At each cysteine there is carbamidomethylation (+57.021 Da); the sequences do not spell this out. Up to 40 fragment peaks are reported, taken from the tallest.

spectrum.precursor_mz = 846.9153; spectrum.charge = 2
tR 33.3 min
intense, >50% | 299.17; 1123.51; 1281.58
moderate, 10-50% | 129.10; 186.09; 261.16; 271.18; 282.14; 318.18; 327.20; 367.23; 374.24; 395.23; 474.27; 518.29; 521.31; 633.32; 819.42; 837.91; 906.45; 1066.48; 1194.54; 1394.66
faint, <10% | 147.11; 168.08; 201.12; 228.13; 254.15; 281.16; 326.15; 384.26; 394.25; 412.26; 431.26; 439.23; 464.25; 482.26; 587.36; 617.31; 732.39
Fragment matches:
  147.11 y1 +K
  261.16 y2 +N
  318.18 y3 +G
  431.26 y4 +I
  518.29 y5 +S
  633.32 y6 +D
  732.39 y7 +V
  819.42 y8 +S
  906.45 y9 +S
  1066.48 y10 +C
  1123.51 y11 +G
  1194.54 y12 +A
  1281.58 y13 +S
  1394.66 y14 +I
  186.09 b2 +QG
  299.17 b3 +L
  412.26 b4 +I
  129.10 y1-H2O
  168.08 b2-H2O
  281.16 b3-H2O
  282.14 b3-NH3
  394.25 b4-H2O
  395.23 b4-NH3
  482.26 b5-NH3
  271.18 a3
  384.26 a4
  837.91 prec-H2O^2
  201.12 int IS
Leading candidate: QGLISAGCSSVDSIGNK
Confidence: 99%
Modified residues: only the fixed ones
Monoisotopic mass: 1691.8148 Da
Explained intensity: 83%
Cleavages seen: 15 of 16
Protein: Photorhabdus luminescens subsp. laumondii TTO1 complete genome segment 1/17 (plu0005, Q7NAC9)
Residues: 14-30
Measured neutral mass: 1691.816 Da

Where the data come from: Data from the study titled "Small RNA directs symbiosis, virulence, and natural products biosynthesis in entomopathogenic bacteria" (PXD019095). Derived from Photorhabdus laumondii. Proteins were digested with trypsin. For these measurements the instrument was Q Exactive.